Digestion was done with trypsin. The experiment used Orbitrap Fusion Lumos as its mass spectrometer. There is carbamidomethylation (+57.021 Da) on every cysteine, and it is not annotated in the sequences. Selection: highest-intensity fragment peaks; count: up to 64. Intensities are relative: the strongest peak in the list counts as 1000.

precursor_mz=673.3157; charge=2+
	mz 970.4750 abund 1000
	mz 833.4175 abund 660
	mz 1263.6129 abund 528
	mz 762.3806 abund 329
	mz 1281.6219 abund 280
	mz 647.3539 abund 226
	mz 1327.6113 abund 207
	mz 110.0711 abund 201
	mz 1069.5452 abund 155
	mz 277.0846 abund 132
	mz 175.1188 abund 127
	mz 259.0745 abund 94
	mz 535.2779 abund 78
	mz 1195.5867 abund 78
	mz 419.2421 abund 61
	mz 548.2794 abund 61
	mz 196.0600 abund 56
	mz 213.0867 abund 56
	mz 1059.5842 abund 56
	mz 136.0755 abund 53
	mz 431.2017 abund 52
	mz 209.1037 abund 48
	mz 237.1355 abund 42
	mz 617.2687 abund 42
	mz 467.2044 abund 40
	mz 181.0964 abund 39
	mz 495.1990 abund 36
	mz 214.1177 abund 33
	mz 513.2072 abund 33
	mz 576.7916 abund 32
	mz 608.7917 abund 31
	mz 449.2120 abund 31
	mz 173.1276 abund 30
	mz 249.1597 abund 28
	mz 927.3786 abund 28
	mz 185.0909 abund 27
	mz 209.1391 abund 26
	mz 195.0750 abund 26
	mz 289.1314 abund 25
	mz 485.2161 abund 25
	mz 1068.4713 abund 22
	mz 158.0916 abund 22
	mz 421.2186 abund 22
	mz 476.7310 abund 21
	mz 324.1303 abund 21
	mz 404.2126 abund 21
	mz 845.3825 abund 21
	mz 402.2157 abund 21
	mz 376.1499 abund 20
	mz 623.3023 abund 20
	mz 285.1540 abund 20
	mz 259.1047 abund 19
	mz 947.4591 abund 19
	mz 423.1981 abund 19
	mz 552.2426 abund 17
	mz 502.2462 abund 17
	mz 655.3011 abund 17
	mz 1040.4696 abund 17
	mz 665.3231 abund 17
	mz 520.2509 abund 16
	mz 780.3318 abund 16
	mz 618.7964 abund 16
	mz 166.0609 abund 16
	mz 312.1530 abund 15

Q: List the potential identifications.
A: EM[Oxidation]VHADVELMR (99%)

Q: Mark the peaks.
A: 175.12 = y1; 419.24 = y3; 548.28 = y4; 647.35 = y5; 762.38 = y6; 833.42 = y7; 970.48 = y8; 1069.55 = y9; 535.28 = y9²⁺; 608.79 = y10²⁺; 277.08 = b2; 376.15 = b3; 513.21 = b4; 927.38 = b8; 1040.47 = b9; 158.09 = y1-NH3; 289.13 = y2-NH3; 402.22 = y3-NH3; 476.73 = y8-H2O²⁺; 576.79 = y10-CH4SO²⁺; 213.09 = b2-CH4SO; 259.07 = b2-H2O; 312.15 = b3-CH4SO; 449.21 = b4-CH4SO; 495.20 = b4-H2O; 520.25 = b5-CH4SO; 780.33 = b7-H2O; 485.22 = a4; 209.10 = internal-HA; 209.14 = internal-VH-CO; 237.14 = internal-VH; 324.13 = internal-HAD; 423.20 = internal-VHAD; 110.07 = Imm-H

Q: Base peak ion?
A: Ion y8 is the peak at m/z 970.4750: the last 8 residues (HADVELMR), charge 1+.

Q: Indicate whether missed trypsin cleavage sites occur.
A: It has none.

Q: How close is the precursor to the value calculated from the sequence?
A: Theory gives m/z 673.3156; the error is then +0.2 ppm.

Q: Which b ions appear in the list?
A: b2, b3, b4, b8 and b9.